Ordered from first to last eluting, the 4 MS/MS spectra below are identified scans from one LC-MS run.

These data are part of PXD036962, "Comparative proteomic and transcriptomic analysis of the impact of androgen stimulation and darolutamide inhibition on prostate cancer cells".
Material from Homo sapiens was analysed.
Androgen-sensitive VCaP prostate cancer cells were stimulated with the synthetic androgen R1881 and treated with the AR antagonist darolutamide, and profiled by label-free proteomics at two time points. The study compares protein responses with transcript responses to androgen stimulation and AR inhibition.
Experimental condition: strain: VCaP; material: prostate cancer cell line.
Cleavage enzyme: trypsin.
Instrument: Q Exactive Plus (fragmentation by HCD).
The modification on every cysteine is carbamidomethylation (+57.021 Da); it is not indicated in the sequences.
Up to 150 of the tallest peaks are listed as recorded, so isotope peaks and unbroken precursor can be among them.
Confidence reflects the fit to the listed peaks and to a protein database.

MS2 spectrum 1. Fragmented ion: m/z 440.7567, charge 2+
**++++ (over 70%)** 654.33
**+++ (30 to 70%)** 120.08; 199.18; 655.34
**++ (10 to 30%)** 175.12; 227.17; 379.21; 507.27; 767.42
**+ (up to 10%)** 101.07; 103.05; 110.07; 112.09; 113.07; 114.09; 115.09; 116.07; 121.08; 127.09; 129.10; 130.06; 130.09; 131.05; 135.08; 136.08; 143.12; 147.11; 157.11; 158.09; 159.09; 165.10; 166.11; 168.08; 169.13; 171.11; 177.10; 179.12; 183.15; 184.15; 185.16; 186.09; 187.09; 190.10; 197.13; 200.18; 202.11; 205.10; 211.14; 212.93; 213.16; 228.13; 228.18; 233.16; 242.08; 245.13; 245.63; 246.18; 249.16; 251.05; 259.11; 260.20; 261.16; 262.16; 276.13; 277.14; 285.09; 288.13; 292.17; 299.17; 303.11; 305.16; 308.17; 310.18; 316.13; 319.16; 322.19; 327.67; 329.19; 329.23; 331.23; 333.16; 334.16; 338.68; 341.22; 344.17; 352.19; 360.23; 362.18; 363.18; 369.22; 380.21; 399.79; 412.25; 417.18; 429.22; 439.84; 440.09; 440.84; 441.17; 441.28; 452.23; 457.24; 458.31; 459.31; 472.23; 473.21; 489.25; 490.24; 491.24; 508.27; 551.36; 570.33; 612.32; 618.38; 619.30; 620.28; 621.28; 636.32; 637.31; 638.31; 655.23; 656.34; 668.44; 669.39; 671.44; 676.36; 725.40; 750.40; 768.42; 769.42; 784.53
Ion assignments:
* 175.12 = y1
* 322.19 = y2
* 379.21 = y3
* 507.27 = y4
* 654.33 = y5
* 327.67 = y5(2+)
* 767.42 = y6
* 227.17 = b2
* 157.11 = y1-18
* 158.09 = y1-17
* 305.16 = y2-17
* 362.18 = y3-17
* 489.25 = y4-18
* 490.24 = y4-17
* 637.31 = y5-17
* 319.16 = y5-17(2+)
* 750.40 = y6-17
* 199.18 = a2
* 177.10 = int GF-28
* 186.09 = int QG
* 205.10 = int GF
* 233.16 = int LF-28
* 261.16 = int LF
* 276.13 = int FQ
* 333.16 = int FQG
* 101.07 = Q immonium
* 112.09 = R-17 immonium
* 120.08 = F immonium
* 121.08 = F immonium iso1
* 200.18 = a2 iso1
* 228.18 = b2 iso1
* 277.14 = int FQ iso1
* 334.16 = int FQG iso1
* 363.18 = y3-17 iso1
* 380.21 = y3 iso1
* 491.24 = y4-17 iso1
* 508.27 = y4 iso1
* 638.31 = y5-17 iso1
* 655.34 = y5 iso1
* 656.34 = y5 iso2
* 768.42 = y6 iso1
* 769.42 = y6 iso2
Peptide: LLFQGFR 99%
Modifications: none
Explained intensity: 76%

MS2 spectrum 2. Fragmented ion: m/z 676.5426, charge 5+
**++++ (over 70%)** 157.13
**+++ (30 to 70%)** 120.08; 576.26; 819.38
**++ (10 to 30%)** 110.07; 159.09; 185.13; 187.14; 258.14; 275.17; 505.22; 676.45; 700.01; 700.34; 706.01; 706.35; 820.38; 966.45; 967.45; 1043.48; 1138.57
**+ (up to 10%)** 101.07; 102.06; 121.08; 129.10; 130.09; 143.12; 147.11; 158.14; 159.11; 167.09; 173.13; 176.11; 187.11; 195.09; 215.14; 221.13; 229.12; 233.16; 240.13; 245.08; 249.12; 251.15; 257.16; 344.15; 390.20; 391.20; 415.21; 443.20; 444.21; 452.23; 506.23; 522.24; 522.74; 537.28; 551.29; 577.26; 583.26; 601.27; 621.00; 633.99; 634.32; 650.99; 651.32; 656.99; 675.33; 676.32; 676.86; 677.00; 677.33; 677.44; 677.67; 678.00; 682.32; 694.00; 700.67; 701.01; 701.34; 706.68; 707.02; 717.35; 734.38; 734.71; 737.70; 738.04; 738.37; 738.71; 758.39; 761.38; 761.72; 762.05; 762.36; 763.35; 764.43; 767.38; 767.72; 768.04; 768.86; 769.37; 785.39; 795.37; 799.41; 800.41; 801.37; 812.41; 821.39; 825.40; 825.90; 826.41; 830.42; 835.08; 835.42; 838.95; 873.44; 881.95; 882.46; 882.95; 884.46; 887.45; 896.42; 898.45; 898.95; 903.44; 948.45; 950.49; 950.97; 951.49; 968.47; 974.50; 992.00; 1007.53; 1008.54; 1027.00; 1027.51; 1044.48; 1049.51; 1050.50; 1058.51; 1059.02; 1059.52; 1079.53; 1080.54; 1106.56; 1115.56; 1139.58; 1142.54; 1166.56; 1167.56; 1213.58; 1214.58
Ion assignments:
* 147.11 = y1
* 275.17 = y2
* 390.20 = y3
* 505.22 = y4
* 576.26 = y5
* 762.36 = y7
* 819.38 = y8
* 966.45 = y9
* 1079.53 = y10
* 1166.56 = y11
* 898.45 = y16(2+)
* 1027.00 = y18(2+)
* 185.13 = b2
* 785.39 = b8
* 884.46 = b9
* 767.38 = b21(3+)
* 129.10 = y1-18
* 130.09 = y1-17
* 257.16 = y2-18
* 258.14 = y2-17
* 801.37 = y8-18
* 157.13 = a2
* 159.11 = int SV-28
* 167.09 = int GH-28
* 187.11 = int SV
* 195.09 = int GH
* 221.13 = int FT-28
* 229.12 = int VE
* 245.08 = int ED
* 249.12 = int FT
* 251.15 = int HL
* 344.15 = int VED
* 391.20 = int FGSV
* 443.20 = int FTGH
* 101.07 = Q immonium
* 102.06 = E immonium
* 110.07 = H immonium
* 120.08 = F immonium
* 159.09 = W immonium
* 121.08 = F immonium iso1
* 158.14 = a2 iso1
* 506.23 = y4 iso1
* 577.26 = y5 iso1
* 767.72 = b21(3+) iso1
* 820.38 = y8 iso1
* 821.39 = y8 iso2
* 898.95 = y16(2+) iso1
* 967.45 = y9 iso1
* 1027.51 = y18(2+) iso1
* 1080.54 = y10 iso1
* 1167.56 = y11 iso1
Peptide: AIFTGHSAVVEDVAWHLLHESLFGSVADDQK 99%
Modifications: none
Explained intensity: 53%

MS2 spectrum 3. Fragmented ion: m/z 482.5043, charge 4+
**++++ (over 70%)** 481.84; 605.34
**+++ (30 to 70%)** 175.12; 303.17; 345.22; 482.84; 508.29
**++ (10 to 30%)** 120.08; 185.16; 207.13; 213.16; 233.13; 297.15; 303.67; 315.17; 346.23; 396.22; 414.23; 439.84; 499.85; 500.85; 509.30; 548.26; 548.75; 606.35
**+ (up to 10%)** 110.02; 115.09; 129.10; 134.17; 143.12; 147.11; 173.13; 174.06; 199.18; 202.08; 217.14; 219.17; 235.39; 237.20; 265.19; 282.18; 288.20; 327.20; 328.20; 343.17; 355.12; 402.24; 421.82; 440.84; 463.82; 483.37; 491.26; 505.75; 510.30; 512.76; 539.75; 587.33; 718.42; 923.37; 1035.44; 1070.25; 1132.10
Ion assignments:
* 175.12 = y1
* 288.20 = y2
* 345.22 = y3
* 508.29 = y4
* 605.34 = y5
* 303.17 = y5(2+)
* 328.20 = y3-17
* 491.26 = y4-17
* 120.08 = F immonium
* 303.67 = y5(2+) iso1
* 346.23 = y3 iso1
* 606.35 = y5 iso1
Peptide: KGTYFDAIITDPPYGIR 90%
Modifications: none
Explained intensity: 39%

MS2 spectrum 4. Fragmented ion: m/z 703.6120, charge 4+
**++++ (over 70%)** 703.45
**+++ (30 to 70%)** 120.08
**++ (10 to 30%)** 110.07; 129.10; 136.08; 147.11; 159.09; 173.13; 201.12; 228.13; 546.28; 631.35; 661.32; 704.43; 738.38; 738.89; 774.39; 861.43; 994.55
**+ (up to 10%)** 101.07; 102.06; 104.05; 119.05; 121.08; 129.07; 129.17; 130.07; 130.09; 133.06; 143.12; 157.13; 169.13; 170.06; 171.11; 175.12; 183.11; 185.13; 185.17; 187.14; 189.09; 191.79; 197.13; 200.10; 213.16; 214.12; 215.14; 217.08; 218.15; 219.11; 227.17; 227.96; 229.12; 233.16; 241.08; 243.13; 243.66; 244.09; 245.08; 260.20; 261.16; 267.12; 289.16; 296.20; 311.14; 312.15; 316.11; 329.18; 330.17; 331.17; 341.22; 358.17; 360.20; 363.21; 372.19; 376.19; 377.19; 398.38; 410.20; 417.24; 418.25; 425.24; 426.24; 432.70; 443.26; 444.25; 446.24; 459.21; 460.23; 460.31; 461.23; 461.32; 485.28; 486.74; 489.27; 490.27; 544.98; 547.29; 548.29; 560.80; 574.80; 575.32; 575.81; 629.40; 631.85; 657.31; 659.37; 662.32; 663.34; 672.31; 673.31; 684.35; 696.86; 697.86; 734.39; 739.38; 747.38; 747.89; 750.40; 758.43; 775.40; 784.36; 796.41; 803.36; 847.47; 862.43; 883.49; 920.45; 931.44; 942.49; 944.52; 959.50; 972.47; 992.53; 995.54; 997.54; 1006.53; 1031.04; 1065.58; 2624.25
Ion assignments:
* 147.11 = y1
* 218.15 = y2
* 417.24 = y4
* 546.28 = y5
* 661.32 = y6
* 774.39 = y7
* 861.43 = y8
* 372.19 = b3
* 485.28 = b4
* 657.31 = b6
* 883.49 = b8
* 574.80 = b10(2+)
* 631.35 = b11(2+)
* 696.86 = b12(2+)
* 747.38 = b13(2+)
* 129.10 = y1-18
* 130.09 = y1-17
* 201.12 = y2-17
* 329.18 = y3-17
* 972.47 = y9-17
* 486.74 = y9-17(2+)
* 120.08 = b2-18(2+)
* 377.19 = b7-17(2+)
* 738.38 = b13-18(2+)
* 316.11 = int DEA
* 330.17 = int ITD
* 101.07 = Q immonium
* 102.06 = E immonium
* 104.05 = M immonium
* 110.07 = H immonium
* 418.25 = y4 iso1
* 547.29 = y5 iso1
* 548.29 = y5 iso2
* 631.85 = b11(2+) iso1
* 662.32 = y6 iso1
* 738.89 = b13-18(2+) iso1
* 739.38 = b13-18(2+) iso2
* 747.89 = b13(2+) iso1
* 775.40 = y7 iso1
* 862.43 = y8 iso1
Peptide: KQDIGDILHQIMTITDQSLDEAQAK 99%
Modifications: none
Explained intensity: 39%
Probable co-eluting peptide: LNLAFIANLFNR (2+, m/z 703.40): y1 175.12, b2 228.13, y2 289.16, b3 341.22, y6 734.39, y7 847.47, y8 994.55, y9 1065.58